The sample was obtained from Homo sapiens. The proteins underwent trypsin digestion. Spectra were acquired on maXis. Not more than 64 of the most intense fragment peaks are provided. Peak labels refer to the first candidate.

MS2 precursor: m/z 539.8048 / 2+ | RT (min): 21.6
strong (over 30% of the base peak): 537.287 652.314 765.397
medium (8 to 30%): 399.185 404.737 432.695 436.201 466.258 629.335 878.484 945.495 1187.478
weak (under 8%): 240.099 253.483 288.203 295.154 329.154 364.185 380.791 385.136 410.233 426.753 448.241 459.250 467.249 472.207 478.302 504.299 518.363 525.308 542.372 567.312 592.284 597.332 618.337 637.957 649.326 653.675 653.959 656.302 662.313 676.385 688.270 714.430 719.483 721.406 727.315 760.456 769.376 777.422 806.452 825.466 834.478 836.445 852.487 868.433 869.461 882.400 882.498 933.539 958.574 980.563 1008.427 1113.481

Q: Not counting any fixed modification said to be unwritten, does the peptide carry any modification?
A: No, none to report.

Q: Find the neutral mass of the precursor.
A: First m/z − 1.00728, then × 2: 1077.595 Da.

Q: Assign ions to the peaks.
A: y5 537.287, y6 +D 652.314, y7 +I 765.397, y8 +I 878.484, y2-NH3 295.154, y4-H2O 448.241

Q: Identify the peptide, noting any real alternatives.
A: VTIIDAPGHR
How sure: firm, 99%
Close rivals: -